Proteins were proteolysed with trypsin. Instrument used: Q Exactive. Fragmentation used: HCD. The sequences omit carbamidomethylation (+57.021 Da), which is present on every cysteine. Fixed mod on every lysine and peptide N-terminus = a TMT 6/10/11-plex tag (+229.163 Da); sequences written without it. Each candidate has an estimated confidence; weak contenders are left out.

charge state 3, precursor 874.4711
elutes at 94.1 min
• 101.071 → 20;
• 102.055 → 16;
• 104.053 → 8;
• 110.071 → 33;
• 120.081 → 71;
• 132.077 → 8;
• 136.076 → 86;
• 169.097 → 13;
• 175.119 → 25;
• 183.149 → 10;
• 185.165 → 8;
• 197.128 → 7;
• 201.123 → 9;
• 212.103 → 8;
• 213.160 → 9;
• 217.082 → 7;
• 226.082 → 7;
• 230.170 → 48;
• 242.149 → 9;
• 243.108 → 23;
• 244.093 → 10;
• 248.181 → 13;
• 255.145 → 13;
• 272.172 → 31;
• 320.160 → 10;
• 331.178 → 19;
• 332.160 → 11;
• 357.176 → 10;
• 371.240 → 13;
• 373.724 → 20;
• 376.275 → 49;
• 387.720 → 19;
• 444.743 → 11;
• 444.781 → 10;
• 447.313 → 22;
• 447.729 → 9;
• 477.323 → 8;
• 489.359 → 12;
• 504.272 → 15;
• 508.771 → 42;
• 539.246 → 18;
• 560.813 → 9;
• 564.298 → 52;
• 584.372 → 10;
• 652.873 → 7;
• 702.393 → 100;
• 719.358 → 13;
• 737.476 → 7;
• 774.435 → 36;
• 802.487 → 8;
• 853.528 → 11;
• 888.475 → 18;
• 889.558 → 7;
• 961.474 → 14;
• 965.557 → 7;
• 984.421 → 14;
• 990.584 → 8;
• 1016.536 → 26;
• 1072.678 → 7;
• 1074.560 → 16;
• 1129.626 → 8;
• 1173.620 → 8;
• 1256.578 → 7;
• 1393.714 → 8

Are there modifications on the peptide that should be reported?
No, none to report.

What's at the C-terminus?
R, that is, arginine.

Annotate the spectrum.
{"y(1)": 175.119, "y(2)": 272.172, "y(3)": 371.240, "y(6)": 702.393, "y(9)": 961.474, "y(10)": 1074.560, "y(11)": 1173.620, "y(13)": 1393.714, "b(3)": 564.298, "b(5)": 774.435, "b(6)": 888.475, "b(7)": 1016.536, "b(8)": 1129.626, "y(2)-NH3": 255.145, "int(VGY)": 320.160, "int(PAY)": 332.160, "imm. Q": 101.071, "imm. Y": 136.076, "whole tag": 230.170}

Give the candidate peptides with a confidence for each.
GYNPINQIVGYVLSGDPAYVPR, 99%

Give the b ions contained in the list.
b3, b5, b6, b7 and b8.